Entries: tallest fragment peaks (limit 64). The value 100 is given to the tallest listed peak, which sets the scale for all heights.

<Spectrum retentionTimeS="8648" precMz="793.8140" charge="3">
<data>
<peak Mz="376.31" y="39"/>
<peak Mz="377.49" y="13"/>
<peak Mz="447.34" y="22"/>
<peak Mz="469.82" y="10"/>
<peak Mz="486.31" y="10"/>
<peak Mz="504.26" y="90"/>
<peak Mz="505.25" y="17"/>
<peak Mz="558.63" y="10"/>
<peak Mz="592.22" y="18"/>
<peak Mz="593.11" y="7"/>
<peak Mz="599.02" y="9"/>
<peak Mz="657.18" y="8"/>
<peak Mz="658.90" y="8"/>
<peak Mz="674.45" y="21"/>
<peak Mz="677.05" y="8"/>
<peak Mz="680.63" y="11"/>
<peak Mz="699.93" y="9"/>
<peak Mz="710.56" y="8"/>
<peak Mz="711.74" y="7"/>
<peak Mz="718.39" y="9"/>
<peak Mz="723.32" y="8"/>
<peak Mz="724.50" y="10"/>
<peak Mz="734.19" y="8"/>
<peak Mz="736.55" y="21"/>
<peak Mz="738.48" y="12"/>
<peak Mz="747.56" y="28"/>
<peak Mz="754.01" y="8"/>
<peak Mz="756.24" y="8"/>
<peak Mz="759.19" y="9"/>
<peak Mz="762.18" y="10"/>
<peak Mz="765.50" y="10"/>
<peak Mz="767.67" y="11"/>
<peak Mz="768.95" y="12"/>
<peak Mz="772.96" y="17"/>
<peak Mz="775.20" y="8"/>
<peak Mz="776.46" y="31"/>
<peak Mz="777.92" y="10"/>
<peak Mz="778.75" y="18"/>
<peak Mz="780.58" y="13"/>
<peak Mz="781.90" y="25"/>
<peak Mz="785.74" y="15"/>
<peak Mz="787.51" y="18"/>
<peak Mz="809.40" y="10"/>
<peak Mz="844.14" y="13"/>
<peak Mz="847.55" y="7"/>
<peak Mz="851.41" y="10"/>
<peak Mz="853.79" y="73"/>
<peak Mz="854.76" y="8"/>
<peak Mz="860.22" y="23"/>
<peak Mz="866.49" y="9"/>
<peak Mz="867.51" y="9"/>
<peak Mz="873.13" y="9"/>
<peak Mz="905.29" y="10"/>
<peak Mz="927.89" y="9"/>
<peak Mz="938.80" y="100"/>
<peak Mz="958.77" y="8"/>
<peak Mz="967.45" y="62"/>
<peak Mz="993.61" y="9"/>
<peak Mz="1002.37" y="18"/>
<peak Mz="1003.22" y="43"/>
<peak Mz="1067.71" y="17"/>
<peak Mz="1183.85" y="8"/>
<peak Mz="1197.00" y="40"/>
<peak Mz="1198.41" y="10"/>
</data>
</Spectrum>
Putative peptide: (tmt)-VVVQVLAEEPEAVLK(ac)GAK(tmt)
Reliability: confident
Competing matches: none close
PTMs: a TMT 6/10/11-plex tag on the N-terminus, acetylation on K15 and a TMT 6/10/11-plex tag on K18; Monoisotopic mass: 2378.4190 Da; Explained intensity: 50%; Cleavages seen: 8 of 17; From protein: Fatty acid synthase (FASN, P49327); Location: 1852-1869; Protein's organism: Homo sapiens
Marked peaks:
* 938.80 = b15^2 or b7
* 504.26 = y3
* 853.79 = b14^2
* 967.45 = b16^2
* 376.31 = y1
* 747.56 = b12^2
* 447.34 = y2
* 674.45 = y4
* 736.55 = b5-18
* 787.51 = y5
* 1067.71 = b8
* 505.25 = y3 iso1
* 377.49 = y1 iso1
* 738.48 = b12-18^2
* 486.31 = y3-18
* 599.02 = b9^2
* 993.61 = b17-18^2
* 1183.85 = y9
* 657.18 = y10^2

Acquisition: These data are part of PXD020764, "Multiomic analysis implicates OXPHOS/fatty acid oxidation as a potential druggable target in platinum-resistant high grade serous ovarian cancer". The origin of the sample is Homo sapiens. Recorded for this sample: material: cells; health: high grade serous ovarian cancer; extract: acetyl-lysine peptide enrichment (acetylome); multiplexed conditions: cell line pairs (platinum-sensitive and resistant), carboplatin 8 h, 24 h or vehicle, plus bridge channel. Cleavage enzyme: trypsin. Spectra from Orbitrap Fusion, fragmentation method CID. Fragment m/z values are accurate only to about 0.5.